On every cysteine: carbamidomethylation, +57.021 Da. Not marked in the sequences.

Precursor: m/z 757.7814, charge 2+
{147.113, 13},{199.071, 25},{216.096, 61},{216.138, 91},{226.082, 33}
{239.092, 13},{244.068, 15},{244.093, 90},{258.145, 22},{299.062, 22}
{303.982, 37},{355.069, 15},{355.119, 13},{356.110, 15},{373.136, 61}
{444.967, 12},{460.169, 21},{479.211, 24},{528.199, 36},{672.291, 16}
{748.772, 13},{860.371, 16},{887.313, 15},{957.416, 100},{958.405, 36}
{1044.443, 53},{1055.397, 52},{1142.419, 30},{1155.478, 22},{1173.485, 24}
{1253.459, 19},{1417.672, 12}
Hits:
1) NEESPAS[Phospho]DEAEEK [70%]
2) something unlisted [30%]
Peak annotations: 147.11 y1; 887.31 y7; 1055.40 y9; 528.20 y9++; 1142.42 y10; 244.09 b2; 373.14 b3; 460.17 b4; 258.15 y2-H2O; 860.37 y8-H3PO4; 957.42 y9-H3PO4; 479.21 y9-H3PO4++; 1044.44 y10-H3PO4; 1173.49 y11-H3PO4; 1253.46 y11-H2O; 226.08 b2-H2O; 355.12 b3-H2O; 356.11 b3-NH3; 216.10 a2; 748.77 precursor-H2O++

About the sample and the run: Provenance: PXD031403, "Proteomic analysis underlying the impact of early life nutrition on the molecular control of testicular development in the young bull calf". Source species: Bos taurus. Protein digestion was performed with trypsin. MS/MS on Q Exactive, fragmentation by HCD.